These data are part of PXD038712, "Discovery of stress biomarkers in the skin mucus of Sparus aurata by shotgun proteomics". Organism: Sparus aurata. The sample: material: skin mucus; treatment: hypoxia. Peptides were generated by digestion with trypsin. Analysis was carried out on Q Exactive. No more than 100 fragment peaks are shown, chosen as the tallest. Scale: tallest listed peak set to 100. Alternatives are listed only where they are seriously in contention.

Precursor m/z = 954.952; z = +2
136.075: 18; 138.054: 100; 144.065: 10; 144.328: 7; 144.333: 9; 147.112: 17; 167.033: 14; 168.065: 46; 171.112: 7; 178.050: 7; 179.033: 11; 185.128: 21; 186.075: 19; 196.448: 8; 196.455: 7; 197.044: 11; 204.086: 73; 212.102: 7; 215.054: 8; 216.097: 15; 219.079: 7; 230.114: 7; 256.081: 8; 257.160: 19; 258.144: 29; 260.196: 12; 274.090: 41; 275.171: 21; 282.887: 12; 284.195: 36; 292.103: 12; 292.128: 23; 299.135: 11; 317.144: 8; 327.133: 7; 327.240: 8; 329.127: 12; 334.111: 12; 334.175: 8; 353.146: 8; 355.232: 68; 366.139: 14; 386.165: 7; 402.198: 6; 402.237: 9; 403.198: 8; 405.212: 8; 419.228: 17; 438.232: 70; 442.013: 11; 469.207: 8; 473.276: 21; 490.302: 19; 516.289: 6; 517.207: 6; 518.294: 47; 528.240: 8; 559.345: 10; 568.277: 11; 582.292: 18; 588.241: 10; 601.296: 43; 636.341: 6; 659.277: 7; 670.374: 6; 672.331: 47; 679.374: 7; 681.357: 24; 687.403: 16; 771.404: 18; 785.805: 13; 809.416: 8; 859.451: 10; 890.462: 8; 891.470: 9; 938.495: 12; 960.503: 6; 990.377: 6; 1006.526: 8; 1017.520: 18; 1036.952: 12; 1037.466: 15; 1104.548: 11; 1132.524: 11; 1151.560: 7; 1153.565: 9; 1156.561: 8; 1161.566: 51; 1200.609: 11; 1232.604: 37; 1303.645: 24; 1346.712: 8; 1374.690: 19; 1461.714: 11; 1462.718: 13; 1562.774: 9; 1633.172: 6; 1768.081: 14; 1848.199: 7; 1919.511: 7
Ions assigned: 147.112 -> y1, 260.196 -> y2, 559.345 -> y5, 687.403 -> y6, 859.451 -> y8, 960.503 -> y9, 1017.520 -> y10, 1104.548 -> y11, 1161.566 -> y12, 1232.604 -> y13, 1303.645 -> y14, 1374.690 -> y15, 1461.714 -> y16, 1562.774 -> y17, 219.079 -> b2, 670.374 -> y6-NH3, 329.127 -> b3-H2O, 517.207 -> b5-H2O, 588.241 -> b6-H2O, 659.277 -> b7-H2O, 1462.718 -> y16 13C
Possible identities: {"MSQTSAAAGSGTGDQGEILK": "99%"}
Modifications: none
Explained intensity: 19%
Cleavages seen: 15 of 19
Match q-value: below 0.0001
Source protein: Thyroid hormone receptor interactor 11 (TRIP11, A0A671X5V3)
Residues: 208-227
Measured neutral mass: 1907.889 Da
Residues whose order the peaks leave open: M1-S2, G13-D14, G16-I18